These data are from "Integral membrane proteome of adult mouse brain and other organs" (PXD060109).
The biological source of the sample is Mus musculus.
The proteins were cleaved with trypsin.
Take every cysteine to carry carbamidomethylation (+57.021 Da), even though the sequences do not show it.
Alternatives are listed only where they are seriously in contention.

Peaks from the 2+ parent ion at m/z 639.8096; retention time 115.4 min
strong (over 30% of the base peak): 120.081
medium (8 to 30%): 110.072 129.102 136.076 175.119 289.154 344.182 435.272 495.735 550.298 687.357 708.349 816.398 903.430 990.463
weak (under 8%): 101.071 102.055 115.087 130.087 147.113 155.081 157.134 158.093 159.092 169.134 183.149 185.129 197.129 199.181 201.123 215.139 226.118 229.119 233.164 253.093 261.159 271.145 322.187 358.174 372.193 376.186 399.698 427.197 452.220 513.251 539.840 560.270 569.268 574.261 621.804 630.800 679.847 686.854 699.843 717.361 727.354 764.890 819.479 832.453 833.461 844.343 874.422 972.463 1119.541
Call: [+27.9949]-IFSSEHDIFR - 80%; or anything else - 20%
Precursor neutral mass: 1277.605 Da
Annotation:
| m/z | ion |
|---|---|
| 102.055 | E immonium |
| 110.072 | H immonium |
| 120.081 | F immonium |
| 158.093 | y1-NH3 |
| 175.119 | y1 |
| 201.123 | internal DI-CO |
| 229.119 | internal DI |
| 253.093 | internal HD |
| 261.159 | a2 |
| 271.145 | b2-H2O |
| 289.154 | b2 |
| 322.187 | y2 |
| 344.182 | y5^2 |
| 358.174 | b3-H2O |
| 376.186 | b3 |
| 399.698 | y6-H2O^2 |
| 435.272 | y3 |
| 452.220 | y7^2 |
| 495.735 | y8^2 |
| 550.298 | y4 |
| 569.268 | y9^2 |
| 630.800 | parent-H2O^2 |
| 687.357 | y5 |
| 816.398 | y6 |
| 844.343 | b7 |
| 903.430 | y7 |
| 990.463 | y8 |